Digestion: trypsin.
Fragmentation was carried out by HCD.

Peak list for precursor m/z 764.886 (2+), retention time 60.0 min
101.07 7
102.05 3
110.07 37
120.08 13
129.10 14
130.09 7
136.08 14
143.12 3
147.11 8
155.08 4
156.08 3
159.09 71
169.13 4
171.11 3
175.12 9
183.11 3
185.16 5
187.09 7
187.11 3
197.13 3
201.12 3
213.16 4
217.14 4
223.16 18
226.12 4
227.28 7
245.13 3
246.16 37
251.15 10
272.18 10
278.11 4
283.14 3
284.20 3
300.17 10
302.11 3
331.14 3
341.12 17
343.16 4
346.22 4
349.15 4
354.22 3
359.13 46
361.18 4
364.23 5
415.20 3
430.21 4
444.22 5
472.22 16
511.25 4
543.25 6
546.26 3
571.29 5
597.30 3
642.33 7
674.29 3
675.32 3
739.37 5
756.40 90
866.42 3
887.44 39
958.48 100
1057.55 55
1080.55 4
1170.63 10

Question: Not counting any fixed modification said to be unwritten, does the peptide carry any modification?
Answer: No.

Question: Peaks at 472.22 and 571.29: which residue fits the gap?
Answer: For a gap of 99.07, the match is valine (V), with residue mass 99.07.

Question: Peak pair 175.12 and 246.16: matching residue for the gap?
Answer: The spacing of 71.04 matches alanine (A), whose residue mass is 71.04.

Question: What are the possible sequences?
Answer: {"GDWLVAMPQGLDAR": "99%"}

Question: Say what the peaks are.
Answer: 958.48 y9+, 756.40 y7+, 159.09 imm(W), 1057.55 y10+, 359.13 b3+, 887.44 y8+, 246.16 y2+, 341.12 b3-H2O+, 472.22 b4+, 300.17 WL internal, 1170.63 y11+, 272.18 WL-CO internal, 175.12 y1+, 642.33 b6+, 101.07 imm(Q), 185.16 LV-CO internal, 739.37 y7-NH3+, 444.22 y8++, 571.29 b5+, 213.16 LV internal, 361.18 y3+, 226.12 PQ internal, 511.25 PQGLD internal, 284.20 LVA internal, 143.12 VA-CO internal, 302.11 DW internal, 331.14 a3+, 283.14 PQG internal, 415.20 DWL internal, 171.11 VA internal